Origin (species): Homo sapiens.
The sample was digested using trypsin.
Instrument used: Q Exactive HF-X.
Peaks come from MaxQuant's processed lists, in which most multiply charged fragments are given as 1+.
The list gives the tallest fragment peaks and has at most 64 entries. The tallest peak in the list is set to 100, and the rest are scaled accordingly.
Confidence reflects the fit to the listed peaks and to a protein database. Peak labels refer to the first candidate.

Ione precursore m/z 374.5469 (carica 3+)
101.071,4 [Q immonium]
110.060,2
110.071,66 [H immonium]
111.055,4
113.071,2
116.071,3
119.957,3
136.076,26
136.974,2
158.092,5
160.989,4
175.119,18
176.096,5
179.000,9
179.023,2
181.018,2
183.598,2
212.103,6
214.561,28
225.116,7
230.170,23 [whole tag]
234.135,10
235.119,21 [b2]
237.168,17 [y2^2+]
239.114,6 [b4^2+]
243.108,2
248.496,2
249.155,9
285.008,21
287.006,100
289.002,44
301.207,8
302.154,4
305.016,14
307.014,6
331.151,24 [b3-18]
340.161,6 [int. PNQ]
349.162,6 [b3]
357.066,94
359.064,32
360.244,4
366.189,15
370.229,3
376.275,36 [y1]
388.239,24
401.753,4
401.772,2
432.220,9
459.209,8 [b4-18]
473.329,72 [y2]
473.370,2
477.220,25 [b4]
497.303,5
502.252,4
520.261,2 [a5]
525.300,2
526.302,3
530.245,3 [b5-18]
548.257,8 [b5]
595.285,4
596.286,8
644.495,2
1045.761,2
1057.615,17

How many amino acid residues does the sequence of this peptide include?
Its length is 8 residues.

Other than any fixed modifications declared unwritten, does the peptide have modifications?
Yes: a TMT 6/10/11-plex tag on K8.

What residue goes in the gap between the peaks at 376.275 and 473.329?
They sit 97.054 apart, and that matches proline (P) (residue mass 97.053).

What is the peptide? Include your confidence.
HPNQATPK(tmt) 99%

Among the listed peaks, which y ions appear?
y1 and y2.